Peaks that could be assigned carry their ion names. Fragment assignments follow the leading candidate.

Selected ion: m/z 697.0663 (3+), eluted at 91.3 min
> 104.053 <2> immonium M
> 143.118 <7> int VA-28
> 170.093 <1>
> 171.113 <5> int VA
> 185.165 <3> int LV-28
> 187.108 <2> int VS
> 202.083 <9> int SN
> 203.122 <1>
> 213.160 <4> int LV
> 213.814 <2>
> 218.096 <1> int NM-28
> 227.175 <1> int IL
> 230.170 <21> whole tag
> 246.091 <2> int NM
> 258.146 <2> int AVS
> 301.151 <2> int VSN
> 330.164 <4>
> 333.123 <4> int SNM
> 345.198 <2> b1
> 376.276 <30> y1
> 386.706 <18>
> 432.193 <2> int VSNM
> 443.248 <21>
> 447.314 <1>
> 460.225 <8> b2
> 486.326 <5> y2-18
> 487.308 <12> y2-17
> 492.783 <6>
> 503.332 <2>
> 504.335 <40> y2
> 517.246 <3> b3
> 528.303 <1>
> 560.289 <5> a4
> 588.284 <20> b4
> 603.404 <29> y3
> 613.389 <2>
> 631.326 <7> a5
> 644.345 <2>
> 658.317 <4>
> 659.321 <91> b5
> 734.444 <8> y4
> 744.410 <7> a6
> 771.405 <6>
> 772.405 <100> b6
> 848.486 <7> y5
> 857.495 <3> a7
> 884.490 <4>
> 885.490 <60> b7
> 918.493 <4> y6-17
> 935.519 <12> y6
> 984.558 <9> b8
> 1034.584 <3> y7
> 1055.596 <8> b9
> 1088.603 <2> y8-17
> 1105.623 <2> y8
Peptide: (tmt)-DDGAAILVAVSNMVQK(tmt), 0.99
Precursor error: +5.5 ppm
Matched intensity: 88%
Bond coverage: 15 of 15
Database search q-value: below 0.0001
Protein: NADH-ubiquinone oxidoreductase 75 kDa subunit, mitochondrial (Ndufs1, Q91VD9)
Species: Mus musculus
Residues the ladder does not order: none

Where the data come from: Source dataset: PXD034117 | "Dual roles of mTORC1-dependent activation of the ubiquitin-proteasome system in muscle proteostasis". Origin (species): Mus musculus. Experimental condition: material: skeletal muscle. The proteins were cleaved with trypsin. Note that the instrument was Q Exactive HF.